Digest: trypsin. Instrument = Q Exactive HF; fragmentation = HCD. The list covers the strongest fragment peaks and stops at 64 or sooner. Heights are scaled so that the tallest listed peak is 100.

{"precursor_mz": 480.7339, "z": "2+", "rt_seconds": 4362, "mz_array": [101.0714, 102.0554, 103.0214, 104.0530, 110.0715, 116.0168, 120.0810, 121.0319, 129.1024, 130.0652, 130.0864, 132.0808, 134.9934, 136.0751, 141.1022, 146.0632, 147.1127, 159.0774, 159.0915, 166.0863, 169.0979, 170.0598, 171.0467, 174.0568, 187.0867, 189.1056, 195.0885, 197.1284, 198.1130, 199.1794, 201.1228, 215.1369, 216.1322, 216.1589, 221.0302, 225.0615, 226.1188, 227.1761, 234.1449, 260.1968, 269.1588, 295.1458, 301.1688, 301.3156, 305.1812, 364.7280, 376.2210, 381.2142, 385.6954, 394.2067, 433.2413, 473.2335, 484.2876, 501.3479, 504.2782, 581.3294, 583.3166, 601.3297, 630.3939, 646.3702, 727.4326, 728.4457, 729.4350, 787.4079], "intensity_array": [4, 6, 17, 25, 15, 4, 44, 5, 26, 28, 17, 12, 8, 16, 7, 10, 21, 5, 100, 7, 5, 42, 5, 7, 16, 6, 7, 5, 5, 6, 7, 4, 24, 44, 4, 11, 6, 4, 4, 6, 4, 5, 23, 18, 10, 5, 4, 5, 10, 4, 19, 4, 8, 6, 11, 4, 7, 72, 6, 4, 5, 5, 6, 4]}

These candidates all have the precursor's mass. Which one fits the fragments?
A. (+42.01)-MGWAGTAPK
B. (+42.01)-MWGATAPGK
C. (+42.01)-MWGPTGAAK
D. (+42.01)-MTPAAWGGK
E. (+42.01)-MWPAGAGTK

E.

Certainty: confident, 99%
Explained peaks: 147.1127 = y1 +K; 305.1812 = y3 +GT; 376.2210 = y4 +A; 433.2413 = y5 +G; 504.2782 = y6 +A; 601.3297 = y7 +P; 301.1688 = y7++; 787.4079 = y8 +W; 394.2067 = y8++; 174.0568 = b1 +(+42.01)-M; 129.1024 = y1-H2O; 130.0864 = y1-NH3; 583.3166 = y7-H2O; 385.6954 = y8-NH3++; 146.0632 = a1; 141.1022 = internal PA-CO; 159.0774 = internal GT; 169.0979 = internal PA; 226.1188 = internal PAG; 104.0530 = imm(M); 159.0915 = imm(W)